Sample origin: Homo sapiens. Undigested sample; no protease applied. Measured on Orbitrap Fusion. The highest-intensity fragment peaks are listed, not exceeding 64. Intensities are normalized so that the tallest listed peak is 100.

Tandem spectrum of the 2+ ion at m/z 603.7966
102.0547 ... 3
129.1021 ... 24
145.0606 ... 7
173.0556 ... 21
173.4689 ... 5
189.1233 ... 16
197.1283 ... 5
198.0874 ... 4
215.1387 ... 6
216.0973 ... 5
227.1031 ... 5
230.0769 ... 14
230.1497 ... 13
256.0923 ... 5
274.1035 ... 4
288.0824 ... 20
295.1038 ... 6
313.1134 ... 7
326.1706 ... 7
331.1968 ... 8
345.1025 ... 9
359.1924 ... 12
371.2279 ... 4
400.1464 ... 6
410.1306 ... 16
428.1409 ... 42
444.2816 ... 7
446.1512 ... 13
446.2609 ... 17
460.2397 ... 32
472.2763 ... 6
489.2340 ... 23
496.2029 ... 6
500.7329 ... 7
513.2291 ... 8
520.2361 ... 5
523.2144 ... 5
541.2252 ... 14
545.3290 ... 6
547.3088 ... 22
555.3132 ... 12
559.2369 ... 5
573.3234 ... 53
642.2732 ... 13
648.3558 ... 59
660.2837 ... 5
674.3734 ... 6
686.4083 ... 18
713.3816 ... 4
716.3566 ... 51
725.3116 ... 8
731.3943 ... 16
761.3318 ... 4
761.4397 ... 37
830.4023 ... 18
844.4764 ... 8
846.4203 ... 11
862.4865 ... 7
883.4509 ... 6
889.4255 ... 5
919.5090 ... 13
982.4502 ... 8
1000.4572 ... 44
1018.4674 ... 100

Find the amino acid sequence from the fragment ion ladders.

The precursor has m/z 603.7966 and charge 2+, which gives a neutral mass of 1205.579 Da.

Take water plus a proton (19.018) as the start and read the y series from the C-terminus:
y2 189.1233: +170.1055 = a gap that could be A + V, or G + L/I
y4 446.2609: +257.1376 = a gap that could be E + K, or R + T
y5 547.3088: +101.0479 = T
y6 648.3558: +101.0470 = T
y7 761.4397: +113.0839 = L/I
y8 862.4865: +101.0468 = T
y9 919.5090: +57.0225 = G
Whole peptide (MH+) minus the last y ion: 287.08 = an unresolved gap

The b ions, taken from the N-terminus, build up from a proton (1.007):
b2 173.0556: +172.0483 = a gap that could be D + G
b3 288.0824: +115.0268 = D
b4 345.1025: +57.0201 = G
b5 446.1512: +101.0487 = T
b6 559.2369: +113.0857 = L/I
b7 660.2837: +101.0468 = T
b8 761.3318: +101.0481 = T
b9 889.4255: +128.0937 = K
b10 1018.4674: +129.0419 = E
Remaining mass between the last b ion and MH+ - H2O: 170.11 = a gap that could be A + V, or G + L/I

So far the sequence reads {172.0483}DGTLTTKE{170.1055}, with masses in place of the unread parts. L = Leu or Ile.

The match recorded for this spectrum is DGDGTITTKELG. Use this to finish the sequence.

DG weighs 172.048, for the gap of 172.0483.
LG weighs 170.106, for the gap of 170.1055.
The peptide's calculated mass is 1205.578 Da.

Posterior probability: 0.99
Fragment matches:
- 189.1233: y2
- 446.2609: y4
- 547.3088: y5
- 648.3558: y6
- 761.4397: y7
- 862.4865: y8
- 919.5090: y9
- 173.0556: b2
- 288.0824: b3
- 345.1025: b4
- 446.1512: b5
- 559.2369: b6
- 660.2837: b7
- 761.3318: b8
- 889.4255: b9
- 1018.4674: b10
- 844.4764: y8-H2O
- 428.1409: b5-H2O
- 541.2252: b6-H2O
- 642.2732: b7-H2O
- 1000.4572: b10-H2O
- 500.7329: b10-H2O²⁺
- 145.0606: a2
- 197.1283: internal TI-H2O
- 215.1387: internal TI
- 230.0769: internal GDG
- 230.1497: internal TK
- 256.0923: internal DGT-H2O
- 274.1035: internal DGT
- 331.1968: internal TTK
- 359.1924: internal TKE
- 371.2279: internal KEL
- 444.2816: internal ITTK
- 460.2397: internal TTKE
- 472.2763: internal TKEL
- 102.0547: immonium E